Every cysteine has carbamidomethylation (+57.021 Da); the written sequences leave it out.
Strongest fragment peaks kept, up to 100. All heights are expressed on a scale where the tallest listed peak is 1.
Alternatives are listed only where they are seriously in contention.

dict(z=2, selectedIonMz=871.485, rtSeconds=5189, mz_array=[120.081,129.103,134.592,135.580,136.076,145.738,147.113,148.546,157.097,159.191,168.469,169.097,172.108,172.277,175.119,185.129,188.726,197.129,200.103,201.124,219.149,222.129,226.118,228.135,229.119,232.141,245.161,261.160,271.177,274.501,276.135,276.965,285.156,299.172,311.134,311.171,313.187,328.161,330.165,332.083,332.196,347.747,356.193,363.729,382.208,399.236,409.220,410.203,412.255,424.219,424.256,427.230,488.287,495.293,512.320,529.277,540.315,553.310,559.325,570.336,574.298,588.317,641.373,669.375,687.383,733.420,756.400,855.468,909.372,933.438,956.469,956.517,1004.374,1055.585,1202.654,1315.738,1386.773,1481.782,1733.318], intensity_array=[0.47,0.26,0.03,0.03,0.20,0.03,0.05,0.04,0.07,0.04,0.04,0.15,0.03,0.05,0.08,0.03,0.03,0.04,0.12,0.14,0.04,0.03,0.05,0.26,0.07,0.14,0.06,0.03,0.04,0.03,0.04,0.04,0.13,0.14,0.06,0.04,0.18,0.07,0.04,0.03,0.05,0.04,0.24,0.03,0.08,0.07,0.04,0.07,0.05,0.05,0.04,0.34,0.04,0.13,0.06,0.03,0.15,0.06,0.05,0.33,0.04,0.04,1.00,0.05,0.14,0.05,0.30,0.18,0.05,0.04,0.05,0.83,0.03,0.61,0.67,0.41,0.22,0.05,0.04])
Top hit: AGVQALFVTVDAPQLGR
Estimated probability: 99%
Alternative assignments: none
PTMs: none
Chemical formula: C78H128N22O23
Calculated mass: 1740.9523 Da
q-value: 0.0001
Protein: Cytochrome b2, mitochondrial (CYB2, A0A1Q9DIV7)
Order taken from the database: A1-V3, P13-L15
Explained peaks: 120.08 is F immonium, 129.10 is int. GV-CO, 157.10 is int. GV, 169.10 is int. AP, 172.11 is int. QA-CO, 175.12 is y1, 185.13 is int. AL, 200.10 is int. QA, 201.12 is int. VT, 226.12 is int. PQ, 228.14 is b3, 232.14 is y2, 261.16 is int. LF, 285.16 is int. GVQ, 299.17 is int. VQA, 313.19 is int. QAL, 332.20 is int. ALF, 356.19 is b4, 399.24 is a5, 409.22 is b5-H2O, 410.20 is b5-NH3, 412.26 is int. VQAL, 427.23 is b5, 512.32 is a6, 540.32 is b6, 553.31 is y5-NH3, 570.34 is y5, 641.37 is y6, 669.38 is b7-H2O, 687.38 is b7, 756.40 is y7, 855.47 is y8, 956.52 is y9, 1055.59 is y10, 1202.65 is y11, 1315.74 is y12, 1386.77 is y13

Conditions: Enzyme: trypsin. Instrument of acquisition: Q Exactive.